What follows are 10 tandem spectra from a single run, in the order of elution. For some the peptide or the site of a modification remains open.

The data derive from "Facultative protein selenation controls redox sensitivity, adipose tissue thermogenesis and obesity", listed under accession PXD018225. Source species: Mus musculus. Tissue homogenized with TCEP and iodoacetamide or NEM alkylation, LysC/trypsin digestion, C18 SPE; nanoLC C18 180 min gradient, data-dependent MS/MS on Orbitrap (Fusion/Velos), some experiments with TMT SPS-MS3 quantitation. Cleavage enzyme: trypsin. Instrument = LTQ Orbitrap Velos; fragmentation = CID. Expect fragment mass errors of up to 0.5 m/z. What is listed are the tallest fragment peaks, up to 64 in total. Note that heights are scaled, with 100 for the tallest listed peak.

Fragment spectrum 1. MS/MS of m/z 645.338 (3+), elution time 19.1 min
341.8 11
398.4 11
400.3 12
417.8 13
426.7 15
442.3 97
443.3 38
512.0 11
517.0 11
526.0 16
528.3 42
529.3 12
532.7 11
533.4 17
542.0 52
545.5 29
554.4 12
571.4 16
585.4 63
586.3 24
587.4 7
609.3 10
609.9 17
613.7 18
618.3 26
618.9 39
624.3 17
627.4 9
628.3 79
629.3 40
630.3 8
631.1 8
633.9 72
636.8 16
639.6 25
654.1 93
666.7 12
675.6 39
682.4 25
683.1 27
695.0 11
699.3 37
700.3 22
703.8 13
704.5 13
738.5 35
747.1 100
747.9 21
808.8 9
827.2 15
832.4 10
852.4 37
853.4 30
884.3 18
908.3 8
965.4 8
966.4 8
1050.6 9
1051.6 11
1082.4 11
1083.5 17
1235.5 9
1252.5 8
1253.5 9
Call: (tmt)-GLQGPP(ox)GPTGQAGEP(ox)GPR, 60%; alternatively (tmt)-GLQGP(ox)PGPTGQAGEP(ox)GPR, 10%
Explained peaks for the leading candidate: b2 (400.3) | y4 (442.3) | y4 M+1 (443.3) | b9-H2O(2+) (517.0) | b9(2+) (526.0) | b3 (528.3) | b3 M+1 (529.3) | y11(2+) (542.0) | b10-H2O(2+) (545.5) | b10(2+) (554.4) | y5 (571.4) | b4 (585.4) | b4 M+1 (586.3) | y6 (628.3) | y6 M+1 (629.3) | precursor-H2O(3+) (639.6) | b12(2+) (654.1) | y14(2+) (675.6) | b5 (682.4) | y15-H2O(2+) (695.0) | y7 (699.3) | y15(2+) (703.8) | b14(2+) (747.1) | b16(2+) (832.4) | b7 (852.4) | y9 (884.3) | b9 (1050.6) | y11 (1082.4) | y13-NH3 or b11 (1235.5) | y13 (1252.5)

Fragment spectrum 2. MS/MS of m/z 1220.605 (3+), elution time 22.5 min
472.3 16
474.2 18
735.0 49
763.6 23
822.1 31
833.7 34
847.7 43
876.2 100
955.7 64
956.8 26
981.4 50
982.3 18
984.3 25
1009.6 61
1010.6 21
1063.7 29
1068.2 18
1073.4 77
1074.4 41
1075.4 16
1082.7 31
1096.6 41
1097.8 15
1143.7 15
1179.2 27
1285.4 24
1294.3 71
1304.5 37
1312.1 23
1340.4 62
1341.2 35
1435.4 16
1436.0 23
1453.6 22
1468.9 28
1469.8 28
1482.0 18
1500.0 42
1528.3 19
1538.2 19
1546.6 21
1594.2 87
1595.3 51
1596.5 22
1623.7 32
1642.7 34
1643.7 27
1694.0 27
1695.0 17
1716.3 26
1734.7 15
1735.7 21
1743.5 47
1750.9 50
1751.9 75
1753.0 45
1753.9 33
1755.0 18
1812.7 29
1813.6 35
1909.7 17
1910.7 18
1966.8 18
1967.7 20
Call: (tmt)-GGAGP(ox)P(ox)GP(ox)EGGK(tmt)GPAGPP(ox)GP(ox)PGASGSP(ox)GLQGMP(ox)GER, 50%; alternatively (tmt)-GGAGP(ox)P(ox)GP(ox)EGGK(tmt)GPAGPP(ox)GPP(ox)GASGSP(ox)GLQGM(ox)PGER, 20%
Explained peaks for the leading candidate: b4 (472.3) | y4 (474.2) | b12(2+) (735.0) | b13(2+) (763.6) | y17(2+) (822.1) | b15(2+) (847.7) | b16(2+) (876.2) | y20(2+) (955.7) | b18(2+) (981.4) | y21(2+) (984.3) | b19(2+) (1009.6) | y32(3+) (1063.7) | y23(2+) (1068.2) | y10 (1073.4) | y10 M+1 (1074.4) | y33(3+) (1082.7) | y24(2+) (1096.6) | b26-H2O(2+) or b26-NH3(2+) (1285.4) | b26(2+) (1294.3) | y13 (1304.5) | b29(2+) (1436.0) | y29(2+) (1453.6) | b12 (1468.9) | b12 M+1 (1469.8) | y30(2+) (1482.0) | b30(2+) (1500.0) | b31(2+) (1528.3) | y31(2+) (1538.2) | b32(2+) (1594.2) | y33(2+) (1623.7) | y17 (1642.7) | y17 M+1 (1643.7) | b15 (1694.0) | b15 M+1 (1695.0) | b35-H2O(2+) or b35-NH3(2+) (1734.7) | b35(2+) (1743.5) | b16 (1750.9) | y19 (1812.7) | y19 M+1 (1813.6) | y20 (1909.7) | y20 M+1 (1910.7) | y21 (1966.8) | y21 M+1 (1967.7)

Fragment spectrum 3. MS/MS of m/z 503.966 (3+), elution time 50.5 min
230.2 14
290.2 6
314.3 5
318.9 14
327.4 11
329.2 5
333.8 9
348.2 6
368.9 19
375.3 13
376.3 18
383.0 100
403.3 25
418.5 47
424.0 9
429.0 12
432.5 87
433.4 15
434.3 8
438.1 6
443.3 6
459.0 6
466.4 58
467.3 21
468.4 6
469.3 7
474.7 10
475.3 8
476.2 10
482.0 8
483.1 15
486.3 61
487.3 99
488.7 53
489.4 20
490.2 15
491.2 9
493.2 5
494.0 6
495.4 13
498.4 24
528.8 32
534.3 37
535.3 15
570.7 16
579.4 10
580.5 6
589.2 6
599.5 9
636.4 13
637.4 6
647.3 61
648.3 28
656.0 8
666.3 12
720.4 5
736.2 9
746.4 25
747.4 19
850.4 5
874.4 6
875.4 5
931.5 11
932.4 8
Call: (tmt)-VHIGQVIMS(fo)IR, 85%
Molecular formula: C64[13C]4H117N18[15N]O17S
Explained peaks: b3(2+) (290.2) | b4(2+) (318.9) | b1 (329.2) | b5(2+) (383.0) | y3 (403.3) | b6(2+) (432.5) | y8(2+) or b2 (466.4) | b7(2+) (488.7) | y4 (534.3) | y4 M+1 (535.3) | b3 (579.4) | b4 (636.4) | b4 M+1 (637.4) | y5 (647.3) | y5 M+1 (648.3) | y6 (746.4) | y7 (874.4) | y8 (931.5) | y8 M+1 (932.4)

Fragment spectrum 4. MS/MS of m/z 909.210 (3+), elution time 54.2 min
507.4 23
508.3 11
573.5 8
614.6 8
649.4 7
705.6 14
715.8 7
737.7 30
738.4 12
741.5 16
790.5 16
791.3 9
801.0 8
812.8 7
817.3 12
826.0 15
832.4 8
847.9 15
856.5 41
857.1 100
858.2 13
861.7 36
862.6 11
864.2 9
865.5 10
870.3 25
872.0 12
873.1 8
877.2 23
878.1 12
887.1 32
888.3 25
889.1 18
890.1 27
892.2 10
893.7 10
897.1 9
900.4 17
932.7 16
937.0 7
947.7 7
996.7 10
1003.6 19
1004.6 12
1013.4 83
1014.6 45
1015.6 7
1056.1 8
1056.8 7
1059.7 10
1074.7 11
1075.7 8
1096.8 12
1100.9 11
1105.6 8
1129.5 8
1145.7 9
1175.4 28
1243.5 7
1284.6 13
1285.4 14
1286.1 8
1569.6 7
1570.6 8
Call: (tmt)-LRDGNLDPGELAVAAAAQK(tmt)K(tmt) with an M+1 precursor, 99%
Molecular formula: C111[13C]12H209N30[15N]3O35
Species: Mus musculus
Explained peaks: b7(2+) (507.4) | y7(2+) (573.5) | b3 (614.6) | b11(2+) (705.6) | b13(2+) (790.5) | b14(2+) (826.0) | y13(2+) (856.5) | y3 or b15(2+) (861.7) | b16(2+) (897.1) | y4 or b17(2+) (932.7) | b18(2+) (996.7) | y5 (1003.6) | y5 M+1 (1004.6) | b7 (1013.4) | b7 M+1 (1014.6) | y17(2+) (1056.1) | y6 (1074.7) | y6 M+1 (1075.7) | y7 (1145.7) | b19(2+) (1175.4)

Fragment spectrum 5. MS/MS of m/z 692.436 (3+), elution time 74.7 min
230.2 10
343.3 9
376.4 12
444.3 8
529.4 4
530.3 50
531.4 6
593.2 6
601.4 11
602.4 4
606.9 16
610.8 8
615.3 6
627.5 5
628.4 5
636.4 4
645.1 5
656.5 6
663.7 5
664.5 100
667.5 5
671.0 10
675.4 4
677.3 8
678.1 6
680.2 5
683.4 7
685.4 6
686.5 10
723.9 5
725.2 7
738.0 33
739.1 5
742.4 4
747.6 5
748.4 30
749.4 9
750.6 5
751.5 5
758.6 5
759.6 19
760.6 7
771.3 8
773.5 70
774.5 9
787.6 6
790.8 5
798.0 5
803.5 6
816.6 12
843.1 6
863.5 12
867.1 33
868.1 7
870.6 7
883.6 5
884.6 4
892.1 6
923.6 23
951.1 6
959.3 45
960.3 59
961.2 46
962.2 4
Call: (tmt)-LTIQGLK(tmt)DFAPGK(tmt), 99%
Molecular formula: C88[13C]12H166N19[15N]3O24
Species: Mus musculus
Explained peaks: b1 (343.3) | y1 (376.4) | b2 (444.3) | a3 (529.4) | y3 (530.3) | y3 M+1 (531.4) | y4 (601.4) | y4 M+1 (602.4) | b7(2+) (606.9) | y7(2+) (610.8) | b8(2+) (664.5) | b4 (685.4) | precursor-H2O(3+) (686.5) | b9(2+) (738.0) | b5 (742.4) | y5 (748.4) | y5 M+1 (749.4) | b10(2+) (773.5) | y11(2+) (816.6) | y6 (863.5) | y12(2+) (867.1)

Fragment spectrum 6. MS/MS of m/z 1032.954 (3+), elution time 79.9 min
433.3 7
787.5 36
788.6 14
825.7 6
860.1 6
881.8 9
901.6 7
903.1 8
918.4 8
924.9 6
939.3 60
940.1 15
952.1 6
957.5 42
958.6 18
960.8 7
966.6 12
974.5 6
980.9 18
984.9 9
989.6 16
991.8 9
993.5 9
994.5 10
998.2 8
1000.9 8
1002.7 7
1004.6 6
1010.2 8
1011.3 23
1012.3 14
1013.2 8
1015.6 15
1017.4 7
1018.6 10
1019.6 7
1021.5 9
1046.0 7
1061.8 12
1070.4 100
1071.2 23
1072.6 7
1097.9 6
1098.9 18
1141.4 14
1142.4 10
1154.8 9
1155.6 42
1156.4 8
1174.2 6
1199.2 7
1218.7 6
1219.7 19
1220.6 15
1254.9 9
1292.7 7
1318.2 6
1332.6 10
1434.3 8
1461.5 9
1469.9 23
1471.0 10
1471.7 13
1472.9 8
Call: (tmt)-K(tmt)LYLNSN(deam)K(tmt)LDFDGLPSGIGK(tmt), 65%; alternatively (tmt)-K(tmt)LYLNSNK(tmt)LDFDGLPSGIGK(tmt) with an M+1 precursor, 20%; alternatively (tmt)-K(tmt)LYLN(deam)SNK(tmt)LDFDGLPSGIGK(tmt), 5%
Species: Mus musculus
Explained peaks for the leading candidate: y2 (433.3) | y6 (787.5) | y6 M+1 (788.6) | b8(2+) (825.7) | y13(2+) (903.1) | b10(2+) (939.3) | y8 (957.5) | y8 M+1 (958.6) | y14(2+) (960.8) | b12(2+) (1070.4) | y9 (1072.6) | b14(2+) (1155.6) | y18(2+) (1199.2) | y10 (1219.7) | y10 M+1 (1220.6) | b7 (1292.7) | b18(2+) (1332.6)

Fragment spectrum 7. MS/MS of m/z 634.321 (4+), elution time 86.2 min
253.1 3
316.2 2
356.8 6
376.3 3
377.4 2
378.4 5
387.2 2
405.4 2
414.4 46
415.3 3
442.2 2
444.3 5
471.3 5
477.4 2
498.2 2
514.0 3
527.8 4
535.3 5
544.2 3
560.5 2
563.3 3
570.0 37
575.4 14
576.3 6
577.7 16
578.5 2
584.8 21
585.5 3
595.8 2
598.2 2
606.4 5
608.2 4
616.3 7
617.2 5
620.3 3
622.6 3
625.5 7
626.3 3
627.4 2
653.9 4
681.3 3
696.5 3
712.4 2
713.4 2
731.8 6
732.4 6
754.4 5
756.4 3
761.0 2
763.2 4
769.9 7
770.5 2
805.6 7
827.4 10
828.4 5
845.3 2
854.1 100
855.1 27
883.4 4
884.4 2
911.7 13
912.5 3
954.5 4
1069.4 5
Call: (tmt)-TIMHDPFAMRPFFGYNFGR with an M+1 precursor, 99%
Molecular formula: C116[13C]4H170N29[15N]O27S2
Species: Mus musculus
Explained peaks: b5(2+) (414.4) | b2 (444.3) | y14(3+) (570.0) | b3 (575.4) | b3 M+1 (576.3) | b4 (712.4) | y13(2+) (805.6) | b5 (827.4) | b5 M+1 (828.4) | y14(2+) (854.1) | y15(2+) (911.7)

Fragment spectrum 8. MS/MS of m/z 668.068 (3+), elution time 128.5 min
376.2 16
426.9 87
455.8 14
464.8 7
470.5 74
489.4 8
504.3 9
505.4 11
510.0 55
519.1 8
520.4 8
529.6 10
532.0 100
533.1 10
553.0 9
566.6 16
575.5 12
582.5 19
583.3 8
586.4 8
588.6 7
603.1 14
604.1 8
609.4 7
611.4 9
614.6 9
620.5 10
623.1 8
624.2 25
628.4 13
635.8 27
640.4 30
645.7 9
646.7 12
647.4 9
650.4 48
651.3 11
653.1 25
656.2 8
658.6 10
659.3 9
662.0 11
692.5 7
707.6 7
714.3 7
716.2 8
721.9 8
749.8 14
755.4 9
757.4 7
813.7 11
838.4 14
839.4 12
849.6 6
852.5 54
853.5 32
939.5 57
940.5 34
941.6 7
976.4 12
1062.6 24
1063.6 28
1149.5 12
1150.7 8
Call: (tmt)-IGC(nem)PLTPLPPVSIAIR with an M+1 precursor, 90%
Molecular formula: C90[13C]4H158N21[15N]O23S
Species: Mus musculus
Explained peaks: y8(2+) (426.9) | y10(2+) (532.0) | b8(2+) (575.5) | y11(2+) (582.5) | b3 (628.4) | precursor-H2O(3+) (662.0) | b11(2+) (721.9) | y7 (755.4) | b5 (838.4) | y8 (852.5) | y8 M+1 (853.5) | b6 (939.5) | b6 M+1 (940.5) | y10 (1062.6) | b8 (1149.5) | b8 M+1 (1150.7)

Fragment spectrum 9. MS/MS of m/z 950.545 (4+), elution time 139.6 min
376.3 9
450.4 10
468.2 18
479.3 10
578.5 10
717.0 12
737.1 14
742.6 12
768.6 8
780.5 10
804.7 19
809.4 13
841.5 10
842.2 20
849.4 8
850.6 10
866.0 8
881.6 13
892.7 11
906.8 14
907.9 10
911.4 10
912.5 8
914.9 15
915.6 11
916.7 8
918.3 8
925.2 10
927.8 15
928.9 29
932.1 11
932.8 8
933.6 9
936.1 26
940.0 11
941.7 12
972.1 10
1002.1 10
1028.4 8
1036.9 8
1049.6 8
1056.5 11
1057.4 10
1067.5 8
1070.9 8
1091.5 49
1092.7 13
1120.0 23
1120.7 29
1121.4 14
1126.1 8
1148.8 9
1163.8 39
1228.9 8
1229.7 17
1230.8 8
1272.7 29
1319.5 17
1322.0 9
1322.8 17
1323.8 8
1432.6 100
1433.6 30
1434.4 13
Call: (tmt)-ISALQSAGVVVSMSPAQLGTTIYK(tmt)EFEK(tmt)R with an M+1 precursor, 70%; alternatively (tmt)-ISALQSAGVVVSMSPAQ(deam)LGTTIYK(tmt)EFEK(tmt)R, 15%
Species: Mus musculus
Explained peaks for the leading candidate: b5 (742.6) | b14(2+) (780.5) | y11(2+) (915.6) | b17(2+) (928.9) | y12(2+) (972.1) | y16(2+) (1163.8) | y18(2+) (1272.7)

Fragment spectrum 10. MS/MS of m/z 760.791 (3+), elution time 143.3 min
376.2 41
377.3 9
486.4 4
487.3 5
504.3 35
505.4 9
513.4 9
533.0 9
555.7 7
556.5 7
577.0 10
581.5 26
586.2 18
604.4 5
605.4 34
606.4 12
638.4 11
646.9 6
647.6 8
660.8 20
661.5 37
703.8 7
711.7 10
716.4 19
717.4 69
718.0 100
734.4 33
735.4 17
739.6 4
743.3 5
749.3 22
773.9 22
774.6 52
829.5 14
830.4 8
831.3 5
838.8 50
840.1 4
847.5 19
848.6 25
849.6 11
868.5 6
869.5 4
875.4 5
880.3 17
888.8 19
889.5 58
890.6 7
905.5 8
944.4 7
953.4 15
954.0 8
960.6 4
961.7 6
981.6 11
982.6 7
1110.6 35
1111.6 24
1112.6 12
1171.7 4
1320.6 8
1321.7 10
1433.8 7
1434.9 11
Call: (tmt)-GLLPEELT(fo)PLILETQK(tmt), 90%
Molecular formula: C99[13C]8H180N20[15N]2O31
Species: Mus musculus
Explained peaks: y1 (376.2) | y1 M+1 (377.3) | y2-NH3 (487.3) | y2 (504.3) | y2 M+1 (505.4) | b3 (513.4) | y8-H2O(2+) (577.0) | y8(2+) (586.2) | b9(2+) (604.4) | y3 (605.4) | y3 M+1 (606.4) | b10(2+) (660.8) | y4-H2O (716.4) | b11(2+) (717.4) | y4 (734.4) | y4 M+1 (735.4) | b5 (739.6) | b12(2+) (773.9) | y5-H2O or b13-H2O(2+) (829.5) | b13(2+) (838.8) | y5 (847.5) | b6 (868.5) | b6 M+1 (869.5) | b14(2+) (888.8) | b15(2+) (953.4) | y6 (960.6) | b7 (981.6) | b7 M+1 (982.6) | b8 (1110.6) | b8 M+1 (1111.6) | b10 (1320.6) | b11 (1433.8)